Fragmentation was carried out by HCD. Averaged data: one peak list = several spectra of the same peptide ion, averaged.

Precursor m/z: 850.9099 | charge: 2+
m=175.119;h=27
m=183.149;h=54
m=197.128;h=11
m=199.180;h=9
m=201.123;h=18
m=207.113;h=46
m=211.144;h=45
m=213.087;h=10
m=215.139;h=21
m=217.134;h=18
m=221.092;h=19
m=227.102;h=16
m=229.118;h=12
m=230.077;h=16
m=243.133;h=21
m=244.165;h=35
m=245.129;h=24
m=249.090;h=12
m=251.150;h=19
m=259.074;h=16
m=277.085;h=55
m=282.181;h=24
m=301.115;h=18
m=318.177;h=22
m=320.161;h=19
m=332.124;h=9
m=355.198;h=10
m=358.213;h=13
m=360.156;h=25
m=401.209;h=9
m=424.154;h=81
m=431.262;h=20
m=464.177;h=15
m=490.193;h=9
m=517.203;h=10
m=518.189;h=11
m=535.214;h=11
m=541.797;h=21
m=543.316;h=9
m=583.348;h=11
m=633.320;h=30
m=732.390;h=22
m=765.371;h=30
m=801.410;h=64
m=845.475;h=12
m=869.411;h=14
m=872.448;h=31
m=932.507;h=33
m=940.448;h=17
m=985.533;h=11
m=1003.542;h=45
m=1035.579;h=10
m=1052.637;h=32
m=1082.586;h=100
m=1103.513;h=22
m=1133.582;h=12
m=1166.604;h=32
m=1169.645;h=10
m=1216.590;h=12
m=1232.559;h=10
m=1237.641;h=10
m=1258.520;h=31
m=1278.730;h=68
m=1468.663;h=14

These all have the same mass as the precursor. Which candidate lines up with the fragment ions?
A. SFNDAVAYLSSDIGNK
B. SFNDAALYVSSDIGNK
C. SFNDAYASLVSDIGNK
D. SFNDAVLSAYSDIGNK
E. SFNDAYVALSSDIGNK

Answer: C
Match counts for b and y ions: 7 for A, 7 for B, 11 for C, 7 for D and 8 for E.

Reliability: 0.99
Peak labels:
y3	318.177
y4	431.262
y6	633.320
y7	732.390
y8	845.475
y9	932.507
y10	1003.542
y11	1166.604
y12	1237.641
b4	464.177
b5	535.214
y10-H2O	985.533
b3-NH3	332.124
b5-H2O	517.203
b5-NH3	518.189
a2	207.113
NDA internal	301.115